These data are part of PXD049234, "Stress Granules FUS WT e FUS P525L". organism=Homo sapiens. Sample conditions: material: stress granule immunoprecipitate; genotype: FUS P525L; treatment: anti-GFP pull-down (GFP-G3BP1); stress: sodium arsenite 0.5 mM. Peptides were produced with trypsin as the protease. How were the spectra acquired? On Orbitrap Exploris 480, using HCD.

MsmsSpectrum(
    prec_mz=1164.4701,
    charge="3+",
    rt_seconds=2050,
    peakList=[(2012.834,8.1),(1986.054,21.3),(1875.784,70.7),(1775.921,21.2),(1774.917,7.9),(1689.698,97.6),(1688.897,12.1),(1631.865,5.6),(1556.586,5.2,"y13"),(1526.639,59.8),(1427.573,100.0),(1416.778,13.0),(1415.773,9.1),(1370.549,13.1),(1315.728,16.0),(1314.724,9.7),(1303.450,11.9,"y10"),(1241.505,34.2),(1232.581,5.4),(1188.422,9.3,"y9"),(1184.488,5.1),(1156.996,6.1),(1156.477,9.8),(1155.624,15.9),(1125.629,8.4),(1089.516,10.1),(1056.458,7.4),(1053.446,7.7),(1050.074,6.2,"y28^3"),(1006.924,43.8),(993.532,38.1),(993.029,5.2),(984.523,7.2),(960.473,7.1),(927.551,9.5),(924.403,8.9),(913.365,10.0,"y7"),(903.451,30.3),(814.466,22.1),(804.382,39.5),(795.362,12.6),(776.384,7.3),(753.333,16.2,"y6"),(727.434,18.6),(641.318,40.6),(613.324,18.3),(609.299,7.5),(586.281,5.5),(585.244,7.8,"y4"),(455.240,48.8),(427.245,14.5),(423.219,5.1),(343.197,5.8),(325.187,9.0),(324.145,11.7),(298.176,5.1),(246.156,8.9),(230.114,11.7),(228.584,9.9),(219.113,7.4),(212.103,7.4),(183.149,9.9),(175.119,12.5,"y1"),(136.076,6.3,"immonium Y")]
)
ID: LTEGAEPGLEYAPFDDDDGPVDC[Carbamidomethyl]DC[Carbamidomethyl]PASC[Carbamidomethyl]YR
Conf.: 60%
Measured neutral mass: 3490.388 Da
Probable second peptide in the scan: QTLPISGSQTGSSGVISPQELLK, charge 2, m/z 1164.13; its peaks: b2 230.114, b3 343.197, y6 727.434, y7 814.466, y8 927.551, y13 1314.724, y14 1415.773, y18 1774.917